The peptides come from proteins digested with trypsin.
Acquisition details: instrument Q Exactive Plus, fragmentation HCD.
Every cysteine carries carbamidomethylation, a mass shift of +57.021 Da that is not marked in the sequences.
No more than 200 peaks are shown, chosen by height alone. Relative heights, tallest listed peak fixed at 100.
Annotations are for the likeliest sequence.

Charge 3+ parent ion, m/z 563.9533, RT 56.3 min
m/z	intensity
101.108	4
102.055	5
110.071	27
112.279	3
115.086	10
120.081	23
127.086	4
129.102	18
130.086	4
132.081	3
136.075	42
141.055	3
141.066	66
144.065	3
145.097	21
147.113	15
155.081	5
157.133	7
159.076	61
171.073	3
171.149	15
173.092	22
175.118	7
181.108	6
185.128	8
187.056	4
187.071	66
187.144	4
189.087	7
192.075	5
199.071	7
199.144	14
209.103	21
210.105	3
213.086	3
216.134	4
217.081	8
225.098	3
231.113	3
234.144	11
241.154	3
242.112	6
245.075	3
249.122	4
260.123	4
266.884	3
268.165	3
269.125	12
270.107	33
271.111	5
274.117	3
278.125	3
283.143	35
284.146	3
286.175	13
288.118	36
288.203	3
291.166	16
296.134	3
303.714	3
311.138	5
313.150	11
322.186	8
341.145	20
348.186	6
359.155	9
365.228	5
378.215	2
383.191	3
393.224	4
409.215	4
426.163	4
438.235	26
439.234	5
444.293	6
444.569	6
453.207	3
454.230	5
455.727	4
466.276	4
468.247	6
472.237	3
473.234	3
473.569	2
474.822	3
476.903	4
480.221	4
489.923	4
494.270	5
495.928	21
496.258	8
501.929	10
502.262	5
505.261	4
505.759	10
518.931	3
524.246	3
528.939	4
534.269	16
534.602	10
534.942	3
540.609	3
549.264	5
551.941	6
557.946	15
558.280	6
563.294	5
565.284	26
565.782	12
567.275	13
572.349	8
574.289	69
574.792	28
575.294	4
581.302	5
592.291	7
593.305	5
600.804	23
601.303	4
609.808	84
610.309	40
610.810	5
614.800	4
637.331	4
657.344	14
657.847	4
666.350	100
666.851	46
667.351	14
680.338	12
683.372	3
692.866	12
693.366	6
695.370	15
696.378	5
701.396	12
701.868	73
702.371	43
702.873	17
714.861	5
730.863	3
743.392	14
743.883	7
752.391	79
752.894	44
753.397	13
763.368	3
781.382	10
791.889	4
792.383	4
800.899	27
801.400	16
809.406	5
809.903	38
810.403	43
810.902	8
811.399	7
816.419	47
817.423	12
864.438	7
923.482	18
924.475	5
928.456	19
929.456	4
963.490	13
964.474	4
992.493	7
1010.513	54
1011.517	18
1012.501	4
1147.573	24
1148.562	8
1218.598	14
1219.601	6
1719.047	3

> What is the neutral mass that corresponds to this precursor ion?
1688.838 Da = 3 × (m/z − 1.00728).

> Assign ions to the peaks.
147.113 y1 +K, 234.144 y2 +S, 291.166 y3 +G, 438.235 y4 +F, 567.275 y5 +E, 695.370 y6 +K, 348.186 y6++, 810.403 y7 +D, 923.482 y8 +L, 1010.513 y9 +S, 505.759 y9++, 1147.573 y10 +H, 574.289 y10++, 1218.598 y11 +A, 609.808 y11++, 666.350 y12++ +I, 701.868 y13++ +A, 468.247 y13+++, 752.391 y14++ +T, 501.929 y14+++, 809.903 y15++ +D, 187.071 b2 +AD, 288.118 b3 +T, 359.155 b4 +A, 472.237 b5 +I, 680.338 b7 +AH, 129.102 y1-H2O, 130.086 y1-NH3, 216.134 y2-H2O, 549.264 y5-H2O, 792.383 y7-H2O, 992.493 y9-H2O, 600.804 y11-H2O++, 657.344 y12-H2O++, 692.866 y13-H2O++, 743.392 y14-H2O++, 743.883 y14-NH3++, 800.899 y15-H2O++, 270.107 b3-H2O, 341.145 b4-H2O, 454.230 b5-H2O, 763.368 b15-H2O++, 159.076 a2, 260.123 a3, 557.946 p-H2O+++, 145.097 int(TA-CO), 155.081 int(TA-H2O), 157.133 int(AI-CO), 173.092 int(TA), 181.108 int(AH-CO), 185.128 int(AI), 189.087 int(DT-CO), 199.071 int(DT-H2O), 209.103 int(AH), 217.081 int(DT), 225.098 int(HS), 268.165 int(TAI-H2O), 278.125 int(AHS-H2O), 286.175 int(TAI), 296.134 int(AHS), 322.186 int(IAH), 393.224 int(AIAH), 453.207 int(HSLD), 101.108 immonium K, 102.055 immonium E, 110.071 immonium H, 120.081 immonium F, 210.105 int(AH) M+1, 271.111 b3-H2O M+1, 439.234 y4 M+1, 502.262 y14+++ M+1, 558.280 p-H2O+++ M+1, 574.792 y10++ M+1, 575.294 y10++ M+2, 601.303 y11-H2O++ M+1, 610.309 y11++ M+1, 610.810 y11++ M+2, 657.847 y12-H2O++ M+1, 666.851 y12++ M+1, 667.351 y12++ M+2, 693.366 y13-H2O++ M+1, 696.378 y6 M+1, 702.371 y13++ M+1, 702.873 y13++ M+2, 752.894 y14++ M+1, 753.397 y14++ M+2, 801.400 y15-H2O++ M+1, 811.399 y7 M+1, 1011.517 y9 M+1, 1219.601 y11 M+1

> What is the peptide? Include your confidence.
ADTAIAHSLDKEFGSK, 99%